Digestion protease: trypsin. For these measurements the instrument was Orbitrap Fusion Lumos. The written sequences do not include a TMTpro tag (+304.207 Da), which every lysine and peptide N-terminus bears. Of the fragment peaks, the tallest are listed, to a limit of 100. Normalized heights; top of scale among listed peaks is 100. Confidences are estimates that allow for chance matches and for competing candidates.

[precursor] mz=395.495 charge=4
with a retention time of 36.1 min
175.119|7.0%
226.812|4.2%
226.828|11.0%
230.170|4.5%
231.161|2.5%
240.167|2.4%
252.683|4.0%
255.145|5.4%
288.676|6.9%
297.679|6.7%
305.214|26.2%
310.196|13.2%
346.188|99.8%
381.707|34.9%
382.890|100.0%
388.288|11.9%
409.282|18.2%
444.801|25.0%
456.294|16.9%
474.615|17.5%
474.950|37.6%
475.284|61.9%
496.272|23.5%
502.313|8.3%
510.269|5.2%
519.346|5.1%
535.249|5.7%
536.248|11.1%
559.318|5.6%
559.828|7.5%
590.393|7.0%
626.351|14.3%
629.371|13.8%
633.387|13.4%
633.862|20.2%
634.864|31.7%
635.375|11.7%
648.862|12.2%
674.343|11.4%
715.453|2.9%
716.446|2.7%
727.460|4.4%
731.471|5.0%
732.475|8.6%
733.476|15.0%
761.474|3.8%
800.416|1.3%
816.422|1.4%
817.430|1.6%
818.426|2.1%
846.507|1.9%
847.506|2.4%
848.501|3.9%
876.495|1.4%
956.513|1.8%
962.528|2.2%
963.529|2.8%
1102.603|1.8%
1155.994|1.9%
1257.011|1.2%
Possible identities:
1. RDDAPLRK | 98%
Modifications: only the fixed ones | Formula: C56[13C]14H121N17[15N]4O19 | Theoretical neutral mass: 1577.9499 Da | Share of listed intensity explained: 32% | Backbone bonds with an ion: 4 of 7 | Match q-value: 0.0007
Assigned peaks:
346.188	b3++
381.707	b4++
305.214	intact tag
444.801	y5++
409.282	y4++
674.343	b3-NH3
502.313	y6++
559.828	y7++
590.393	y2-NH3
288.676	b2++
559.318	b2-NH3
231.161	b1++